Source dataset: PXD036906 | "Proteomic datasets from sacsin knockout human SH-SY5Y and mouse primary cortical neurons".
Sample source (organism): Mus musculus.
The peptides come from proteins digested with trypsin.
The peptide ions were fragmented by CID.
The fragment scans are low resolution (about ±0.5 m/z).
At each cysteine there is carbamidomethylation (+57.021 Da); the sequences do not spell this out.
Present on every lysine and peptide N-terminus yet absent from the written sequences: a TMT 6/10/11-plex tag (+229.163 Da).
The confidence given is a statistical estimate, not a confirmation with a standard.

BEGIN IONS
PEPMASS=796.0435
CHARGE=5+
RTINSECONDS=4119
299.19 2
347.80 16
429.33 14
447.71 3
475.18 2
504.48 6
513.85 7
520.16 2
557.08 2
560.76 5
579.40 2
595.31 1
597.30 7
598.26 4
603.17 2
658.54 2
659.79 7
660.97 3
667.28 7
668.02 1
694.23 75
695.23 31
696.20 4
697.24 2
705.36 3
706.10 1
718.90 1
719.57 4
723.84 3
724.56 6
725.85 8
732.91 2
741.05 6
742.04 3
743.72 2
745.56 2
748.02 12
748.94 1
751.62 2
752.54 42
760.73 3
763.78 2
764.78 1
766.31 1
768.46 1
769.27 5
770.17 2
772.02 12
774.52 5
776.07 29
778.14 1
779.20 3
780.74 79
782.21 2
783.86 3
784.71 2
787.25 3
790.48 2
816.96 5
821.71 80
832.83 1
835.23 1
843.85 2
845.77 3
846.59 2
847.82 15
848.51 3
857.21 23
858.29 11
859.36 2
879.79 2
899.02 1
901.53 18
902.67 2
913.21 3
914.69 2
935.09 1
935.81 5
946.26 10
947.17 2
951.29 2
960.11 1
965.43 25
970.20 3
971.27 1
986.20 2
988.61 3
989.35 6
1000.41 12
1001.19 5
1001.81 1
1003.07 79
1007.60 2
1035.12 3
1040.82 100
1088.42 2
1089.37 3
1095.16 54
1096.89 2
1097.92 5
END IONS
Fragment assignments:
y5: 597.30
y6: 694.23
y6 2+: 347.80
y7: 857.21
y7 2+: 429.33
y18 3+: 725.85
b12 2+: 901.53
b14 2+: 1000.41
b17 3+: 847.82
b20 3+: 946.26
b21 3+: 965.43
b22 3+: 1003.07
b23 3+: 1040.82
b24 3+: 1095.16
y6 13C: 695.23
y7 13C: 858.29
Peptide candidates:
1. QPIEEEASSKEDPTPSKPVVGIIYPPPEVR (very strong, 99%)
Chemical formula: C171[13C]12H294N39[15N]3O55; Error: -0.1 ppm; Bond coverage: 9 of 29; Precursor neutral mass: 3975.181 Da; Residues the ladder does not order: Q1-D12, P13-T14, P15-K17, P18-V20, P26-R30